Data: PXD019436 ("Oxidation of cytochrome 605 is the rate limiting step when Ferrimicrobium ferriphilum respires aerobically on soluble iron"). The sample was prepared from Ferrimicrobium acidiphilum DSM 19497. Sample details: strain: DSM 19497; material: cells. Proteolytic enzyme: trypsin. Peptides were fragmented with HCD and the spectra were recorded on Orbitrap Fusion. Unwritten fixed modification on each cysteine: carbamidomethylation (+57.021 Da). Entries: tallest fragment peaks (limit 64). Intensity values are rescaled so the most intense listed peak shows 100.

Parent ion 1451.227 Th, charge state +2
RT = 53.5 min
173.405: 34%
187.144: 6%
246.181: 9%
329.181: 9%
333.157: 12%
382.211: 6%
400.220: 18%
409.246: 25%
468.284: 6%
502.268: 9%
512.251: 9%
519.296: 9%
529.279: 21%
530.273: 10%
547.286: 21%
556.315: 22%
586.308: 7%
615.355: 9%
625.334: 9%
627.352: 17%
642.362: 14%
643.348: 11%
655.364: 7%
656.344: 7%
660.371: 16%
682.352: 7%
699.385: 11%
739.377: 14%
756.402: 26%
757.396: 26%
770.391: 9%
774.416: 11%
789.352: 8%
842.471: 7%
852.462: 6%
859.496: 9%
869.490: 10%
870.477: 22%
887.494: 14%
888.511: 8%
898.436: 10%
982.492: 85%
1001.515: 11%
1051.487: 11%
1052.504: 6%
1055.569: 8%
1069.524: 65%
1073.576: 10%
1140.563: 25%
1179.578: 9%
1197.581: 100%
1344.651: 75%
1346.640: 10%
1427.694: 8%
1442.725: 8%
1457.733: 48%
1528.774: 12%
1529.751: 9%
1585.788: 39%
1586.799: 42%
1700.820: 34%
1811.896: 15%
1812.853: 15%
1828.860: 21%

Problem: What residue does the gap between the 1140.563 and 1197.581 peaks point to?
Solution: Subtraction gives 57.018, which matches the residue mass of glycine (G) (57.021).

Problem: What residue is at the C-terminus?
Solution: K, lysine.

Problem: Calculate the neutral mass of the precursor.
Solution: The calculation (m/z − 1.00728) × 2 returns 2900.439 Da.

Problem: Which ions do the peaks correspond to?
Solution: 246.181 [y2], 409.246 [y3], 556.315 [y4], 627.352 [y5], 756.402 [y6], 982.492 [y8], 1069.524 [y9], 1140.563 [y10], 1197.581 [y11], 1344.651 [y12], 1457.733 [y13], 1528.774 [y14], 1585.788 [y15], 1700.820 [y16], 1828.860 [y17], 329.181 [b3], 400.220 [b4], 547.286 [b5], 660.371 [b6], 774.416 [b8], 887.494 [b9], 1073.576 [b10], 739.377 [y6-NH3], 1052.504 [y9-NH3], 1179.578 [y11-H2O], 382.211 [b4-H2O], 529.279 [b5-H2O], 642.362 [b6-H2O], 643.348 [b6-NH3], 699.385 [b7-H2O], 757.396 [b8-NH3], 869.490 [b9-H2O], 870.477 [b9-NH3], 1055.569 [b10-H2O], 1427.694 [b14-NH3], 187.144 [a2], 519.296 [a5], 1442.725 [parent-NH3++], 333.157 [internal-NAF], 1586.799 [y15 isotope]

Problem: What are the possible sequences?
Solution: TLNAFLGGLWQDGALFGASPEEAFYVK (confidence 99%)

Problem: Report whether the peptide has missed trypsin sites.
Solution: Missed sites: 0.

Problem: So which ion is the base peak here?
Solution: The peak at m/z 1197.581 is y11: the last 11 residues (GASPEEAFYVK), charge 1+.